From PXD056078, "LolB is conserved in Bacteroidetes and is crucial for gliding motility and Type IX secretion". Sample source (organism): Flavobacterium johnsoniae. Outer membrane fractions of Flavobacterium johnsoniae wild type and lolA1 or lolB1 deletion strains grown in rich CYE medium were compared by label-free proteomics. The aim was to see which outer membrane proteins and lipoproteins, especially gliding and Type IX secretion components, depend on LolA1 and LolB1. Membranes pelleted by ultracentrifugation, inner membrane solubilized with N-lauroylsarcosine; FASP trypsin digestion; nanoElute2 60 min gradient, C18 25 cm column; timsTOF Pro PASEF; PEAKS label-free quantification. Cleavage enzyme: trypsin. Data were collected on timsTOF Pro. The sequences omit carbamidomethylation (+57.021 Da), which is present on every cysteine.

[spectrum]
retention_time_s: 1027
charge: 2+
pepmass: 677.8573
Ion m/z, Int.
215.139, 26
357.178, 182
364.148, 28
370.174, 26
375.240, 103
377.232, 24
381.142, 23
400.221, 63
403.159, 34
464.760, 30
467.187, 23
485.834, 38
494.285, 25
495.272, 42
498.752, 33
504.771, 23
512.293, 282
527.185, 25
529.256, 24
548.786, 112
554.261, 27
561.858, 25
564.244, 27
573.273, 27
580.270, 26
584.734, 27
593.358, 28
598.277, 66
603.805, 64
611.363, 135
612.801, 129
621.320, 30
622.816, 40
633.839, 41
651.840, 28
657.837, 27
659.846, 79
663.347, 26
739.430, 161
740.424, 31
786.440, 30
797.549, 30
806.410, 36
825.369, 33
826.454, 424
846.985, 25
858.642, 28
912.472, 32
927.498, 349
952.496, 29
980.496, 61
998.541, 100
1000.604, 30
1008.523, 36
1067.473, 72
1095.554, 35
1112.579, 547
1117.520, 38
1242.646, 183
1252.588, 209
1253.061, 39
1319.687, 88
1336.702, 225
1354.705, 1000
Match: LENATSQVHSLR
Posterior probability: 99%
Precursor mass error: -0.0 ppm | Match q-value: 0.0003 | From protein: Outer membrane receptor proteins, mostly Fe transport (SAMN05444388_101457, A0A1M5GKQ4) | Protein positions: 659-670 | Cleavage: one end was not made by the enzyme | Order taken from the database: S10-R12
Marked peaks: 215.14: a2+ | 357.18: b3+ | 375.24: y3+ | 494.29: y4-H2O+ | 495.27: y4-NH3+ | 512.29: y4+ | 529.26: b5+ | 593.36: y5-H2O+ | 598.28: b6-H2O+ | 611.36: y5+ | 612.80: y11-NH3++ | 621.32: y11++ | 739.43: y6+ | 826.45: y7+ | 927.50: y8+ | 980.50: b9+ | 998.54: y9+ | 1095.55: y10-NH3+ | 1112.58: y10+ | 1354.71: parent+